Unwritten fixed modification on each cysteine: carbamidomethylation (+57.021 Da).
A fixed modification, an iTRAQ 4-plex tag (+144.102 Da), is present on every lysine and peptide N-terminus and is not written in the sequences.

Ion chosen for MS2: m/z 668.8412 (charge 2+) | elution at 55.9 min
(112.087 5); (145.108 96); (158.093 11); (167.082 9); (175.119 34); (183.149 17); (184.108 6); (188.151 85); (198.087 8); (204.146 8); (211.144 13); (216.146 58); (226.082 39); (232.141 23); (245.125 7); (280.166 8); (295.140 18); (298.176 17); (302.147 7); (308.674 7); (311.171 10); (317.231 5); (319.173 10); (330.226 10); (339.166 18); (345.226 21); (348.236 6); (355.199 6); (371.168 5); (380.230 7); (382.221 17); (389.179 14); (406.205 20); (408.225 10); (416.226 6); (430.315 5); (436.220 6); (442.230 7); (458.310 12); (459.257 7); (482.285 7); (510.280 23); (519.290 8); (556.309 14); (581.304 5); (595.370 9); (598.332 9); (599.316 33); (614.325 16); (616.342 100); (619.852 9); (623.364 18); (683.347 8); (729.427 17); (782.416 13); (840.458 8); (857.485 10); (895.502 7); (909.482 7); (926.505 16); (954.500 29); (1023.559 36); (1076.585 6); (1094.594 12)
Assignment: APS[+79.9663]QLPLSGSR - 0.99
Calculated monoisotopic mass: 1335.6670 Da
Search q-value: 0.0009
From protein: Kinesin-like protein KIFC1 (KIFC1, Q9BW19)
Residues: 24-34
Species: Homo sapiens
Precursor neutral mass: 1335.668 Da
Explained peaks: 112.087 -> imm(R-17), 145.108 -> tag ion, 158.093 -> y1-17, 175.119 -> y1, 183.149 -> LP-28 internal, 188.151 -> a1, 211.144 -> LP internal, 216.146 -> b1, 245.125 -> y2-17, 280.166 -> PLS-18 internal, 298.176 -> PLS internal, 302.147 -> y3-17, 308.674 -> y6^2+, 319.173 -> y3, 355.199 -> PLSG internal, 382.221 -> b3-98, 389.179 -> y4-17, 406.205 -> y4, 442.230 -> PLSGS internal, 510.280 -> b4-98, 519.290 -> y5, 598.332 -> y6-18, 599.316 -> y6-17, 616.342 -> y6, 619.852 -> precursor-98^2+, 623.364 -> b5-98, 729.427 -> y7, 840.458 -> y8-17, 857.485 -> y8, 926.505 -> y9-98, 1023.559 -> y10-98

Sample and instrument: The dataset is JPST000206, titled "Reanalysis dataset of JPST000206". Organism(s): Homo sapiens. Sample conditions: strain: HCT116; material: cells; extract: IMAC phosphopeptide enrichment; itraq mix: metastatic clone (116, 117) and non-metastatic parent clone (114, 115). Proteins were subjected to digestion with trypsin. The experiment used LTQ Orbitrap Velos as its mass spectrometer.